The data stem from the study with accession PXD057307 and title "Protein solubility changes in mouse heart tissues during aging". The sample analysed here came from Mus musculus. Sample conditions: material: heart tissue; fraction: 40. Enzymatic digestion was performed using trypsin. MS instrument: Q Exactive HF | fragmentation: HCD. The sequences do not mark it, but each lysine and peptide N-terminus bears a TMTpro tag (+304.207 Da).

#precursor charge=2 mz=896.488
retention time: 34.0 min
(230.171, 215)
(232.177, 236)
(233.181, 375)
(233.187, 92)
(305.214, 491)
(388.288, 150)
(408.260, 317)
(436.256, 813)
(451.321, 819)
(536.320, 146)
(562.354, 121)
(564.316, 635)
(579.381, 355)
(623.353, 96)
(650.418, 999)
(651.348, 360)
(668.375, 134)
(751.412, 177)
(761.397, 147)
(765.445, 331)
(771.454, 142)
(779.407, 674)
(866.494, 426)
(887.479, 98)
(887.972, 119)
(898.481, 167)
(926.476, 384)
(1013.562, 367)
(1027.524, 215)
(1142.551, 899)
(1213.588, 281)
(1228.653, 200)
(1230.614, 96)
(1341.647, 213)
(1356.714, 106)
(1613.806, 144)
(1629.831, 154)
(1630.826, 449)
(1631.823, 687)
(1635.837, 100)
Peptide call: MQSQFTDAQK 99%
PTMs: only the fixed ones
Chemical formula: C65[13C]14H128N16[15N]4O24S
Matched intensity: 77%
Cleavages seen: 9 of 9
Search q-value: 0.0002
Source protein: Desmoplakin (Dsp, E9Q557)
Species: Mus musculus
Matched peaks: y1 451.321; y2 579.381; y3 650.418; y4 765.445; y5 866.494; y6 1013.562; y8 1228.653; y9 1356.714; b1 436.256; b2 564.316; b3 651.348; b4 779.407; b5 926.476; b6 1027.524; b7 1142.551; b8 1213.588; b9 1341.647; y2-NH3 562.354; b4-H2O 761.397; a1 408.260; a2 536.320; a3 623.353; a4 751.412; a5 898.481; p-H2O++ 887.479; p-NH3++ 887.972; tag ion 305.214